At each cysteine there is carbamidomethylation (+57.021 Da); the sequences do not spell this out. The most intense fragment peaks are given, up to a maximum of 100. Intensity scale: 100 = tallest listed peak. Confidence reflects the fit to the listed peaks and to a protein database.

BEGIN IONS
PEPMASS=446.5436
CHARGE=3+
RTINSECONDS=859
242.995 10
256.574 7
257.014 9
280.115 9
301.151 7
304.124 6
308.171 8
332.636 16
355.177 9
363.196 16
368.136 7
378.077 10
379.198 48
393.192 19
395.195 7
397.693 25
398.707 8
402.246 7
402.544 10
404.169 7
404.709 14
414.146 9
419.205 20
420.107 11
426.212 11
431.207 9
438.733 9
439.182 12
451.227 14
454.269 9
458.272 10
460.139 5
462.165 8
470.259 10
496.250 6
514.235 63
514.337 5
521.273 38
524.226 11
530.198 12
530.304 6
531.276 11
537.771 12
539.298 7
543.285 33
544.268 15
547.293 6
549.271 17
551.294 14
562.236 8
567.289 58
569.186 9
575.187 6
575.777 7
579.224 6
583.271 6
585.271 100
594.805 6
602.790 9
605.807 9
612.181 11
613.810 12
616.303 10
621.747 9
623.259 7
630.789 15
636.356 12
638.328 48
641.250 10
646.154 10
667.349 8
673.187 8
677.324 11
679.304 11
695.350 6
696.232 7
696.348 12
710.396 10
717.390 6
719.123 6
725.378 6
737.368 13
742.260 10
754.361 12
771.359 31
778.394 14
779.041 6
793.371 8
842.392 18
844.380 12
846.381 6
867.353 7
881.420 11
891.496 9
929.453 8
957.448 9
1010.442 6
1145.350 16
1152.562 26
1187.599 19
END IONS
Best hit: STGHLAWAGYM[+15.9949]K (prob. 90%)
Molecular formula: C60H88N16O17S; Calculated mass: 1336.6234 Da; Cleavages seen: 5 of 11; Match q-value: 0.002; Measured neutral mass: 1336.609 Da
Fragment annotation: y5+ at 585.271; y4+ at 514.235; b6+ at 567.289; y5-CH4SO+ at 521.273; y6+ at 771.359; y7+ at 842.392; b6-H2O+ at 549.271; y7-CH4SO+ at 778.394; b9+ at 881.420; internal GHL at 308.171; a6+ at 539.298; b5+ at 496.250

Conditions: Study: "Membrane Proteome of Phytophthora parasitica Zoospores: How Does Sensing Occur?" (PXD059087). In terms of species, the sample is from Phytophthora nicotianae. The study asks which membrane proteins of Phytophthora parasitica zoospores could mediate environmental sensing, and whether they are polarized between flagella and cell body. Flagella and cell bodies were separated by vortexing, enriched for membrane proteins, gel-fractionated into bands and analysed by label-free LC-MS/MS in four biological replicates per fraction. Sample conditions: material: zoospore cell body membrane fraction; time: zoospore stage; medium: V8 liquid medium, then 2% water agar for 7 days, zoospores released in water; extract: membrane-enriched (Mem-PER), SDS-PAGE gel band in-gel tryptic digest. Protease used: trypsin. Data acquired on timsTOF Pro.